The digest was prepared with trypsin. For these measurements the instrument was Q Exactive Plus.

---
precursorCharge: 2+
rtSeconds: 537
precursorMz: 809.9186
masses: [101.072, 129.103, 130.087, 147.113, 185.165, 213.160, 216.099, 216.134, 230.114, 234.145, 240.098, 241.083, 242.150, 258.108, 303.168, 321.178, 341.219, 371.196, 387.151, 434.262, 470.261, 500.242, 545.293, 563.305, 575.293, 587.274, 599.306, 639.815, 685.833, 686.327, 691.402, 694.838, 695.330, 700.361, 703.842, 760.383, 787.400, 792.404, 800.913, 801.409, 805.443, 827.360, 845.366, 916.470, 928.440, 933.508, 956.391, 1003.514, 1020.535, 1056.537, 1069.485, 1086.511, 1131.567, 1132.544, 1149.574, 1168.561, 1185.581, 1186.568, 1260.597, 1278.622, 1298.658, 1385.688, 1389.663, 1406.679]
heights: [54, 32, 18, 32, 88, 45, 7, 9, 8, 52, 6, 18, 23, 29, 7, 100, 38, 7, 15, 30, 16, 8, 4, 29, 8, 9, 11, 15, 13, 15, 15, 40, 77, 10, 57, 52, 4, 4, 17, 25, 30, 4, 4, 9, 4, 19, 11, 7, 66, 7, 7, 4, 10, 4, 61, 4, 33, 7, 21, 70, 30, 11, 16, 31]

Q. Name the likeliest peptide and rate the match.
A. VLQEESQNKEISSK
Estimated probability: 99%

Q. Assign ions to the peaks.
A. 101.07 = imm Q, 129.10 = y1-H2O, 130.09 = y1-NH3, 147.11 = y1, 185.17 = a2, 213.16 = b2, 216.10 = internal-SQ, 216.13 = y2-H2O, 230.11 = internal-QE-CO, 234.15 = y2, 240.10 = internal-QE-H2O, 242.15 = internal-LQ, 258.11 = internal-QE, 303.17 = y3-H2O, 321.18 = y3, 341.22 = b3, 371.20 = internal-LQE, 387.15 = internal-QEE, 434.26 = y4, 470.26 = b4, 545.29 = y5-H2O, 563.31 = y5, 575.29 = y10^2, 599.31 = b5, 639.82 = y11^2, 691.40 = y6, 694.84 = y12-H2O^2, 695.33 = y12-NH3^2, 703.84 = y12^2, 760.38 = y13^2, 800.91 = precursor-H2O^2, 801.41 = precursor-NH3^2, 805.44 = y7, 916.47 = y8-NH3, 928.44 = b8, 933.51 = y8, 1003.51 = y9-NH3, 1020.54 = y9, 1056.54 = b9, 1131.57 = y10-H2O, 1132.54 = y10-NH3, 1149.57 = y10, 1168.56 = b10-NH3, 1185.58 = b10, 1278.62 = y11, 1298.66 = b11, 1385.69 = b12, 1389.66 = y12-NH3, 1406.68 = y12

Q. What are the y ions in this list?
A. y1, y2, y3, y4, y5, y6, y7, y8, y9, y10, y11, y12 and y13.